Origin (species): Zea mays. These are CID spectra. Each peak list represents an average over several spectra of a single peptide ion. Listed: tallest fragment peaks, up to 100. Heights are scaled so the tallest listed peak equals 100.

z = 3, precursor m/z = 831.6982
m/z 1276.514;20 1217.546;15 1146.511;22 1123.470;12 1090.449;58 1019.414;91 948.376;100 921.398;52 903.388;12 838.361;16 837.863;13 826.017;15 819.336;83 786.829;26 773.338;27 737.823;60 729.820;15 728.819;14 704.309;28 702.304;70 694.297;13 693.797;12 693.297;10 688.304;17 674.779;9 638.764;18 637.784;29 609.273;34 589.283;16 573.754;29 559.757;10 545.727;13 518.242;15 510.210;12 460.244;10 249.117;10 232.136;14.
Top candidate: TFYLHDGSPQAGEAAEDDEDIGR, 99%
Mods: none
Elemental formula: C105H153N29O42
Monoisotopic mass: 2492.0728 Da
Cleavages seen: 13 of 22
Residues the ladder does not order: T1-F2, Y3-S8, P9-Q10, D20-I21, G22-R23
Assignments: 232.136 = y2 | 249.117 = b2 | 460.244 = y4 | 510.210 = y9 2+ | 545.727 = y10 2+ | 573.754 = b10 2+ | 589.283 = y5 | 609.273 = b11 2+ | 637.784 = b12 2+ | 638.764 = y12 2+ | 693.297 = b13-H2O 2+ | 693.797 = b13-NH3 2+ | 694.297 = b13-NH3 2+ isotope | 702.304 = b13 2+ | 704.309 = y6 | 728.819 = b14-H2O 2+ | 737.823 = b14 2+ | 773.338 = b15 2+ | 786.829 = y15 2+ | 819.336 = y7 | 826.017 = parent-NH3 3+ | 837.863 = b16 2+ | 838.361 = b16 2+ isotope | 903.388 = b8-H2O | 921.398 = b8 | 948.376 = y8 | 1019.414 = y9 | 1090.449 = y10 | 1146.511 = b10 | 1217.546 = b11 | 1276.514 = y12